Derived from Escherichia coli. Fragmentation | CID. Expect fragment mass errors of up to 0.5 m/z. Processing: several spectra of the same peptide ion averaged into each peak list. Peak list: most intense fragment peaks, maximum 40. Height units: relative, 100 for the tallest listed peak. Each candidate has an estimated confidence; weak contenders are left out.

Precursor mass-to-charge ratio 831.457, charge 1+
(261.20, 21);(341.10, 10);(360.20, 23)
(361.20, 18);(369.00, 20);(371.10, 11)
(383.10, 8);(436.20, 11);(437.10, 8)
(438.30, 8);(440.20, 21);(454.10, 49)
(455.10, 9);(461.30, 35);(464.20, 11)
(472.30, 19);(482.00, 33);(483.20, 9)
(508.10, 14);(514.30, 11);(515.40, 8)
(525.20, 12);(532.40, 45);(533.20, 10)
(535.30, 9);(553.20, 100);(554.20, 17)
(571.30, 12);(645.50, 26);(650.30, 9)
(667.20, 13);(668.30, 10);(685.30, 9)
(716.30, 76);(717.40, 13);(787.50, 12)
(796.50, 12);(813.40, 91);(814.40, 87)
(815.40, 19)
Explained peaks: y2 +NK = 261.20, y3 +V = 360.20, y4 +T = 461.30, y5 +A = 532.40, y6 +I = 645.50, y7 +A = 716.30, b5 = 472.30, b6 +V = 571.30, b7 +N = 685.30, y5-H2O = 514.30, b6-H2O = 553.20, p-H2O = 813.40, b6-H2O+i = 554.20, y7+i = 717.40
Ranked matches:
* DAIATVNK | 99%
Chemical formula: C35H62N10O13
Source protein: Small ribosomal subunit protein bS1 (rpsA, P0AG67)
Position in protein: 529-536
Protein's organism: Escherichia coli